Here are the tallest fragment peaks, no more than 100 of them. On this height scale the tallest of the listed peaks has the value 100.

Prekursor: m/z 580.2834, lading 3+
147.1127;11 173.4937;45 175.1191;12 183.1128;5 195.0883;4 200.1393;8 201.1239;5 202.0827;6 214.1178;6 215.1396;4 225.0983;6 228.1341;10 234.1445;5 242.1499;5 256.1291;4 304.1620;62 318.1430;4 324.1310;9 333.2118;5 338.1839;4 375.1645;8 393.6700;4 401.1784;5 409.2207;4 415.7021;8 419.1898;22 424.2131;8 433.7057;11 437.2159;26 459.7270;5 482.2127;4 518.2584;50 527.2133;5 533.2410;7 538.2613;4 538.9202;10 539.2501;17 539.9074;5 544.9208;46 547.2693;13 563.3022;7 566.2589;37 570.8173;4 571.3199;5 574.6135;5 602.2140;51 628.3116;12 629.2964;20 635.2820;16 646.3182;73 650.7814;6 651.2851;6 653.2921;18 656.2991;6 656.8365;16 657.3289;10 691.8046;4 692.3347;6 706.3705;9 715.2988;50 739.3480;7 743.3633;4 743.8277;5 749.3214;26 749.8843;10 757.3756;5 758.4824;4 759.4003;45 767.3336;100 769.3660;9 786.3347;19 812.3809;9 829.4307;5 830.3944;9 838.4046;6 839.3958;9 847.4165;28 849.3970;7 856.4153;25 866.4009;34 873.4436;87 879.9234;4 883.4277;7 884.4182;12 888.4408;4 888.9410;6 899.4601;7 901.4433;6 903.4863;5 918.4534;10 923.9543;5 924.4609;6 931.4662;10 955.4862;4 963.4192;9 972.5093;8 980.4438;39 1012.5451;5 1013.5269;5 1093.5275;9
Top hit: HGEIESNVNLQVDER - very high, 99%
PTMs: none
Chemical formula: C71H115N23O28
Precursor error: +0.1 ppm
Share of listed intensity explained: 58%
Bonds covered: 13 of 14
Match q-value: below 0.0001
Precursor neutral mass: 1737.828 Da
Residues the ladder does not order: H1-G2
Annotated peaks:
175.1191 y1+
195.0883 b2+
200.1393 NL-CO internal
202.0827 SN internal
214.1178 NV internal
228.1341 NL internal
242.1499 LQ internal
304.1620 y2+
318.1430 b6-H2O++
324.1310 b3+
375.1645 b7-H2O++
401.1784 y3-H2O+
409.2207 a4+
419.1898 y3+
433.7057 b8++
437.2159 b4+
482.2127 b9-NH3++
518.2584 y4+
538.2613 b10-H2O++
547.2693 b10++
566.2589 b5+
574.6135 prec-NH3+++
628.3116 y5-H2O+
629.2964 y5-NH3+
635.2820 b6-H2O+
646.3182 y5+
653.2921 b6+
749.3214 b7-H2O+
759.4003 y6+
767.3336 b7+
838.4046 a8+
856.4153 y7-NH3+
866.4009 b8+
873.4436 y7+
955.4862 y8-NH3+
963.4192 b9-NH3+
972.5093 y8+
980.4438 b9+
1093.5275 b10+

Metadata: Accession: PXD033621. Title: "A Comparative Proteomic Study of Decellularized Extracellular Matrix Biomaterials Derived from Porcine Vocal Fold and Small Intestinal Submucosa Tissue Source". Origin (species): Sus scrofa. Recorded for this sample: material: vocal fold; treatment: native (not decellularized). The proteins had been digested by trypsin. Measurements were performed with Orbitrap Fusion as the instrument.